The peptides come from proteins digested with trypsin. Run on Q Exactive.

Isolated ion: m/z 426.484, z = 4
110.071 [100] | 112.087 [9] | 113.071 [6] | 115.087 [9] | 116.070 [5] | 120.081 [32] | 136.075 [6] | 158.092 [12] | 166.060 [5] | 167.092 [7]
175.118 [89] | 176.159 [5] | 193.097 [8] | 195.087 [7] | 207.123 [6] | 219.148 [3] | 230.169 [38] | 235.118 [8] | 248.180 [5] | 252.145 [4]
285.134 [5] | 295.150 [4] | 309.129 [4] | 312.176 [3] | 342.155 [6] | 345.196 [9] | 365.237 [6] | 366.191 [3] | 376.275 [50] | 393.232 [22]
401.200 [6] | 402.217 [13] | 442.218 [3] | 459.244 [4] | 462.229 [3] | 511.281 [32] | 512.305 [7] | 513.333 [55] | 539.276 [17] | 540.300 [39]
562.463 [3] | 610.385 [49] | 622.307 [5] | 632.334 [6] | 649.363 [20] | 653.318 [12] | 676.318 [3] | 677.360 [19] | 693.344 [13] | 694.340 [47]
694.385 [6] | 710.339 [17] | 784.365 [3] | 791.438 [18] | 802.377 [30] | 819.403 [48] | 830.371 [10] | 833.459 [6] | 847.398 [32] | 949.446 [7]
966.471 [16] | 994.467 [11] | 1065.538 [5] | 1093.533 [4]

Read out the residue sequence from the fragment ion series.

Since the precursor at m/z 426.484 has charge 4+, its neutral mass is 1701.907 Da.

y ions read from the C-terminal end; the starting point is water plus a proton (19.018):
y1 376.275: +357.257 = K(+229.16)
y2 513.333: +137.058 = H
y3 610.385: +97.052 = P
From the last y ion up to MH+: 1092.53 = residues left unassigned

From the N-terminus, the b series, with one proton (1.007) as its origin:
b1 345.196: +344.189 = D with the terminal +229.16
b2 402.217: +57.021 = G
b3 539.276: +137.059 = H
b4 653.318: +114.042 = N
b5 710.339: +57.021 = G
b6 847.398: +137.059 = H
b7 994.467: +147.069 = F
b8 1093.533: +99.066 = V
How far from the last b ion to MH+ minus water? 591.37 = residues left unassigned

[+229.1629]-DGHNGHFVPHK[+229.1629] is the matched peptide, and its calculated mass is 1701.911 Da.

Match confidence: 99%
Fragment assignments: H immonium 110.071; F immonium 120.081; internal GH-CO 167.092; internal GH 195.087; internal PH-CO 207.123; tag ion 230.169; internal PH 235.118; internal HF 285.134; internal GHN 309.129; internal GHF 342.155; b1 345.196; y1 376.275; b2 402.217; a3 511.281; y2 513.333; b3 539.276; y3 610.385; b4 653.318; b5 710.339; a6 819.403; b6-NH3 830.371; b6 847.398; a7 966.471; b7 994.467; a8 1065.538; b8 1093.533